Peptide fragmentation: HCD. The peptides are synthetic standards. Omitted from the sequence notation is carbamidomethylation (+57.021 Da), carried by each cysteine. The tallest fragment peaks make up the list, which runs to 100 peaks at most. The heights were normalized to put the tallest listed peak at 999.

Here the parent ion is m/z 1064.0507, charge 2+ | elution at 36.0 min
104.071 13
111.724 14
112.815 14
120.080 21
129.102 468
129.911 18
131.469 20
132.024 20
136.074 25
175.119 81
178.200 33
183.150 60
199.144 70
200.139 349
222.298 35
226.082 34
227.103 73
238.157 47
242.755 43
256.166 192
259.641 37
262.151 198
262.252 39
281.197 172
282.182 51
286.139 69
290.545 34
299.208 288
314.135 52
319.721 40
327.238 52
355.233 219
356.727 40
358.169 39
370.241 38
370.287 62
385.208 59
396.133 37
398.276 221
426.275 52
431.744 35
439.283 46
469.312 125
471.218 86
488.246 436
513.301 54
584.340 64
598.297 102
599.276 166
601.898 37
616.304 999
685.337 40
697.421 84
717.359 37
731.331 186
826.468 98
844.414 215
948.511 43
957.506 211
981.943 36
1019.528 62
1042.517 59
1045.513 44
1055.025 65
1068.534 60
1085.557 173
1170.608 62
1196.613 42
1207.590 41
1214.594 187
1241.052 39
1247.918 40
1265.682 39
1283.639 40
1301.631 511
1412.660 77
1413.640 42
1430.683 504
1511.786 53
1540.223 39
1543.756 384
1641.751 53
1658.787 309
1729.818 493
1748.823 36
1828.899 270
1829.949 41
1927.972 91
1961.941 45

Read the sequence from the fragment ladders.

Taking the precursor at m/z 1064.0507 with its charge of 2+, we get a neutral mass of 2126.087 Da.

y-ion ladder, read starting at the C-terminus, from H2O plus a proton (19.018):
y1 175.119: +156.101 = R
y2 262.151: +87.032 = S
y4 488.246: +226.095 = a gap (could be E + P, in either order)
y5 616.304: +128.058 = Q
y6 731.331: +115.027 = D
y7 844.414: +113.083 = L/I
y8 957.506: +113.092 = L/I
y9 1085.557: +128.051 = Q
y10 1214.594: +129.037 = E
y11 1301.631: +87.037 = S
y12 1430.683: +129.052 = E
y13 1543.756: +113.073 = L/I
y14 1658.787: +115.031 = D
y15 1729.818: +71.031 = A
y16 1828.899: +99.081 = V
y17 1927.972: +99.073 = V
Beyond the last y ion, up to the whole peptide (MH+): 199.12 = a gap (could be A + K, in either order)

b series, read from the N-terminus, starting from a proton (1.007):
b2 200.139: +199.132 = a gap (could be A + K, in either order)
b3 299.208: +99.069 = V
b4 398.276: +99.068 = V
b5 469.312: +71.036 = A
b6 584.340: +115.028 = D
b7 697.421: +113.081 = L/I
b8 826.468: +129.047 = E
b ion 1170.608: +344.140 = an unread stretch
b ion 1511.786: +341.178 = an unread stretch

Together the steps give <199.132>VVADLESEQLLDQ<226.095>SR, with each open stretch written as its mass. Each L may be isoleucine.

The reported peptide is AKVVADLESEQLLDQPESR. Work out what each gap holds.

Gap 199.132 -> AK (199.132)
Gap 226.095 -> PE (226.095)
Peptide mass: 2126.086 Da (calculated).

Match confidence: 99%
Matched peaks: 175.119 (y1); 262.151 (y2); 488.246 (y4); 616.304 (y5); 731.331 (y6); 844.414 (y7); 957.506 (y8); 1085.557 (y9); 1214.594 (y10); 1301.631 (y11); 1430.683 (y12); 1543.756 (y13); 1658.787 (y14); 1729.818 (y15); 1828.899 (y16); 1927.972 (y17); 200.139 (b2); 299.208 (b3); 398.276 (b4); 469.312 (b5); 584.340 (b6); 697.421 (b7); 826.468 (b8); 1170.608 (b11); 1511.786 (b14); 471.218 (y4-17); 598.297 (y5-18); 599.276 (y5-17); 1068.534 (y9-17); 1412.660 (y12-18); 1413.640 (y12-17); 1641.751 (y14-17); 1019.528 (y18-18^2); 281.197 (b3-18); 282.182 (b3-17); 1265.682 (b12-18); 199.144 (internal VV); 227.103 (internal PE); 286.139 (internal VAD); 314.135 (internal PES); 327.238 (internal KVV); 355.233 (internal QLL); 385.208 (internal VVAD)